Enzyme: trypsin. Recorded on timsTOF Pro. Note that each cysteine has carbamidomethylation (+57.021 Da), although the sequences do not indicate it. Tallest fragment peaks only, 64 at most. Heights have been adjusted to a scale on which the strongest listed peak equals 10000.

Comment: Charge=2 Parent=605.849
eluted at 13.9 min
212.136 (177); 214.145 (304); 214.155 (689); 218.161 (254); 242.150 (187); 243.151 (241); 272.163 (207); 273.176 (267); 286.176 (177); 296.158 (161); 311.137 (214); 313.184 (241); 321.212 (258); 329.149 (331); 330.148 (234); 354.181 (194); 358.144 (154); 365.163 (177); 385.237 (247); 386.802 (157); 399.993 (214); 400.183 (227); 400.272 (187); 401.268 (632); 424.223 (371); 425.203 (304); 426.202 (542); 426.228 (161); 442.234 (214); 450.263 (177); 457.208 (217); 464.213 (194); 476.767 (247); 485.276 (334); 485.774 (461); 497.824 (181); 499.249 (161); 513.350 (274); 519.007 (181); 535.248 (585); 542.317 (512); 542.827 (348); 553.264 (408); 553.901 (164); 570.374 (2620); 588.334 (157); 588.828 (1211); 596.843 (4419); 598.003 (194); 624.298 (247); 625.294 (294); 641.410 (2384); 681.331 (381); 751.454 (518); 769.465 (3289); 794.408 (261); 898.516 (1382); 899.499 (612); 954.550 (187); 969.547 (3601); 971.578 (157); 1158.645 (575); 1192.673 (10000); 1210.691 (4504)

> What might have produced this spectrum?
QIAEQAGIKPR
Chance of being right: 99%
Also possible: none in contention

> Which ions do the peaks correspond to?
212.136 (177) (?); 214.145 (304) (?); 214.155 (689) (a2); 218.161 (254) (?); 242.150 (187) (b2); 243.151 (241) (?); 272.163 (207) (?); 273.176 (267) (?); 286.176 (177) (?); 296.158 (161) (b3-17); 311.137 (214) (?); 313.184 (241) (b3); 321.212 (258) (y6^2+); 329.149 (331) (?); 330.148 (234) (?); 354.181 (194) (?); 358.144 (154) (?); 365.163 (177) (?); 385.237 (247) (y7^2+); 386.802 (157) (?); 399.993 (214) (?); 400.183 (227) (internal AEQA); 400.272 (187) (y3); 401.268 (632) (?); 424.223 (371) (b4-18); 425.203 (304) (b4-17); 426.202 (542) (?); 426.228 (161) (?); 442.234 (214) (b4); 450.263 (177) (?); 457.208 (217) (?); 464.213 (194) (?); 476.767 (247) (y9-17^2+); 485.276 (334) (y9^2+); 485.774 (461) (?); 497.824 (181) (?); 499.249 (161) (?); 513.350 (274) (y4); 519.007 (181) (?); 535.248 (585) (?); 542.317 (512) (?); 542.827 (348) (?); 553.264 (408) (b5-17); 553.901 (164) (?); 570.374 (2620) (y5); 588.334 (157) (?); 588.828 (1211) (?); 596.843 (4419) (parent-18^2+); 598.003 (194) (?); 624.298 (247) (b6-17); 625.294 (294) (?); 641.410 (2384) (y6); 681.331 (381) (?); 751.454 (518) (?); 769.465 (3289) (y7); 794.408 (261) (b8-17); 898.516 (1382) (y8); 899.499 (612) (?); 954.550 (187) (?); 969.547 (3601) (y9); 971.578 (157) (?); 1158.645 (575) (?); 1192.673 (10000) (?); 1210.691 (4504) (parent)

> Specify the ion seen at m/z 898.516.
m/z 898.516 = y8; the last 8 residues (EQAGIKPR), charge 1+.